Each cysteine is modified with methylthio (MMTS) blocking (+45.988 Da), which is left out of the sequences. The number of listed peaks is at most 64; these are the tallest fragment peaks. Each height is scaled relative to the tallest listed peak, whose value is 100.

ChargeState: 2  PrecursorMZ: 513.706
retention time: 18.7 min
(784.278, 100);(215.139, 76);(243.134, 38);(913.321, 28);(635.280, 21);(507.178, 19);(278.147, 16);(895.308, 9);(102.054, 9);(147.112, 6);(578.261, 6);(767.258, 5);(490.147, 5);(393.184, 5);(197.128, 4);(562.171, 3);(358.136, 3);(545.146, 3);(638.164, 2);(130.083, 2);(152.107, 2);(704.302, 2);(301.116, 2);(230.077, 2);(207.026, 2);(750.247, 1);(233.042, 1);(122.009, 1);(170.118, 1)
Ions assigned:
- 147.112: y1
- 393.184: y3
- 578.261: y5
- 635.280: y6
- 784.278: y7
- 913.321: y8
- 243.134: b2
- 767.258: y7-NH3
- 895.308: y8-H2O
- 215.139: a2
- 207.026: int CG
- 230.077: int ND
- 301.116: int AND
- 358.136: int GAND
- 102.054: immonium E
First choice: LECGANDMK (near certain)
Chemical formula: C39H67N11O15S3
Calculated mass: 1025.3980 Da
Protein: Uromodulin (UMOD, P07911)
Taxon: Homo sapiens
Measured neutral mass: 1025.397 Da
Residues the ladder does not order: A5-N6, D7-M8

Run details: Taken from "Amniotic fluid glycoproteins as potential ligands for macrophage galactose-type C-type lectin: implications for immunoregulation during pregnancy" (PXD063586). Species of origin: Homo sapiens. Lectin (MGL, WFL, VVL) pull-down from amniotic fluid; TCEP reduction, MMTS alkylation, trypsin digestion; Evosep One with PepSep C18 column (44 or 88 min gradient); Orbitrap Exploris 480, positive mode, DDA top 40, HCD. Conditions of this sample: material: amniotic fluid. Digestion: trypsin. For these measurements the instrument was Orbitrap Exploris 480.